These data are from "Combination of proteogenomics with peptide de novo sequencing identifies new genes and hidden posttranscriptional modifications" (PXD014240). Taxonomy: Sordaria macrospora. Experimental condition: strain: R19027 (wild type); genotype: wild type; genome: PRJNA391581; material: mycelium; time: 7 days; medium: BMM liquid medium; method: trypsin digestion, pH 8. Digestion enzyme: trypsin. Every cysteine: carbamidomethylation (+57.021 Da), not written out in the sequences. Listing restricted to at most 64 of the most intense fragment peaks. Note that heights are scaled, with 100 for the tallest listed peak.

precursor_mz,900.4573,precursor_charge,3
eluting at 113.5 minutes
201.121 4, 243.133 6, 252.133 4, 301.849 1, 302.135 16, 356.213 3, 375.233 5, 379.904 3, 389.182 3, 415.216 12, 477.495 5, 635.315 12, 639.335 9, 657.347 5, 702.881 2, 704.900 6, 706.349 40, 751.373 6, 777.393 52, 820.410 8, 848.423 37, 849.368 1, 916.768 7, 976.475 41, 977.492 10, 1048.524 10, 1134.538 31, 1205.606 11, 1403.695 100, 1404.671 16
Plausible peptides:
  SVDILEYIYSLPTASAQAAAMESIR (prob. 0.99)
Modified residues: none | Calculated monoisotopic mass: 2698.3524 Da | Intensity explained: 83% | Backbone bonds with an ion: 13 of 24 | Precursor neutral mass: 2698.350 Da | Order taken from the database: S1-D3, L5-E6, I8-L11, P12-T13, S15-A16, M21-E22, S23-R25
Labelled peaks:
y14+: 1403.695
y7+: 777.393
y9+: 976.475
y6+: 706.349
y8+: 848.423
y11+: 1134.538
b3+: 302.135
b4+: 415.216
y5+: 635.315
y12+: 1205.606
b6-H2O+: 639.335
b7+: 820.410
internal LE: 243.133
b6+: 657.347
y3+: 375.233
internal SL: 201.121